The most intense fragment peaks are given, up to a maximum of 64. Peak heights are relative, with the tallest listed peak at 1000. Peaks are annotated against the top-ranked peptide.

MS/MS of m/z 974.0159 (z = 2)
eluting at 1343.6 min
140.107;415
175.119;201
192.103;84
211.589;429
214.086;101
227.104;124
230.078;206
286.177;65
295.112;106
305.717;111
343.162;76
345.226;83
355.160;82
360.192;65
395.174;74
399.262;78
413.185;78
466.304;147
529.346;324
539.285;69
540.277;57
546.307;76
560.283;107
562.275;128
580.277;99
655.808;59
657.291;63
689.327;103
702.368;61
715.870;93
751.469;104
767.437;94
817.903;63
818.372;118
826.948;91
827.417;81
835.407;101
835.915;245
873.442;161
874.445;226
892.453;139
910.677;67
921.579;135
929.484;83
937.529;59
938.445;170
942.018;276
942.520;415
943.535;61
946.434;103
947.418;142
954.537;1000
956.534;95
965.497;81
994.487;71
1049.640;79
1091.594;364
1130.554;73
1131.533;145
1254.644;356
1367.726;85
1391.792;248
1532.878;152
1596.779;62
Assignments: 175.119 [y_1 +R], 345.226 [y_3 +LG], 529.346 [y_4 +K[Propionyl]], 954.537 [y_8], 1091.594 [y_9 +H], 546.307 [y_9^2], 1254.644 [y_10 +Y], 1367.726 [y_11 +I], 826.948 [y_13^2 +TK[Propionyl]], 295.112 [b_2 +FM[Oxidation]], 580.277 [b_4 +TK[Propionyl]], 767.437 [y_12-H2O^2], 562.275 [b_4-H2O], 929.484 [b_7-CH4SO], 942.018 [p-CH4SO^2], 965.497 [p-NH3^2], 399.262 [TK[Propionyl]I internal], 942.520 [p-CH4SO^2 M+1]
Possible sequences:
- FM[Oxidation]TK[Propionyl]IYHPNVDK[Propionyl]LGR, high
Mods: oxidation on M2, propionylation on K4 and propionylation on K12; Monoisotopic mass: 1946.0084 Da; Mass error: +4.5 ppm; From protein: Ubiquitin-conjugating enzyme E2 N (UBE2N, P61088); Position in protein: 71-85; Neutral mass: 1946.017 Da

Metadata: The biological material was derived from Homo sapiens. Global histone post-translational modifications were profiled in formalin-fixed paraffin-embedded pheochromocytoma and paraganglioma tumours of known genetic aetiology, to complement DNA methylation data. The design compares Cluster 1A (succinate dehydrogenase-deficient, SDHx) tumours with tumours of other classes, plus one normal adrenal medulla control. Sample details: extract: histone enrichment, propionylation and phenyl isocyanate derivatisation. Digestion: trypsin. Data were collected on Q Exactive HF.